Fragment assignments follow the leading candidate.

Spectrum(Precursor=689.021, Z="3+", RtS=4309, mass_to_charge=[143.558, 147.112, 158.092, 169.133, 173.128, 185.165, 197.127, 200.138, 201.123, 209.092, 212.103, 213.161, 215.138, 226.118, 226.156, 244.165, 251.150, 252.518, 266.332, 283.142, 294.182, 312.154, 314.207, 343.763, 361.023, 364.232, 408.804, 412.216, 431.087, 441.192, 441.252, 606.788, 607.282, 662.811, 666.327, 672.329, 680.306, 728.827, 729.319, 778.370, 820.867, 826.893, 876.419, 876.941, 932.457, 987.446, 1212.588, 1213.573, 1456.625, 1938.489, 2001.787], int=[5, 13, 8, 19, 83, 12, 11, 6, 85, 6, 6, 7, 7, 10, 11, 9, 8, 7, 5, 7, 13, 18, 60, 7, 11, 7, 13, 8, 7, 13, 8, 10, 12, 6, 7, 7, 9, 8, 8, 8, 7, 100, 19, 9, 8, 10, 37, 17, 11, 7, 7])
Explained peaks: 147.112 is y1 | 294.182 is y2 | 441.252 is y3 | 987.446 is y8 | 1212.588 is y10 | 606.788 is y10++ | 728.827 is y12++ | 778.370 is y13++ | 826.893 is y14++ | 876.419 is y15++ | 201.123 is b2 | 314.207 is b3 | 662.811 is y11-NH3++ | 173.128 is a2 | 169.133 is internal VP-CO | 185.165 is internal LV-CO | 197.127 is internal VP | 213.161 is internal LV | 226.156 is internal PK | 312.154 is internal PVD
Peptide matches:
  SLLVPVDEPKTNTDDFFK | secure, 99%
Modified residues: none; Formula: C94H145N21O31; Monoisotopic mass: 2064.0415 Da; Intensity explained: 68%; Backbone bonds with an ion: 10 of 17; Source protein: E3 ubiquitin-protein ligase MYCBP2 (Mycbp2, F6SMY7); Neutral mass: 2064.041 Da; Order taken from the database: S1-L2, D7-E8, P9-K10, T11-D15

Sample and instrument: The sample analysed here came from Mus musculus. Conditions of this sample: strain: NRAS-mutated mouse melanoma cells; material: cultured melanoma cells; medium: HAM F-12 with 10% fetal bovine serum; extract: anti-ARAF immunoprecipitation, on-bead tryptic digest. The proteins had been digested by trypsin. Acquisition: HCD on Q Exactive HF-X.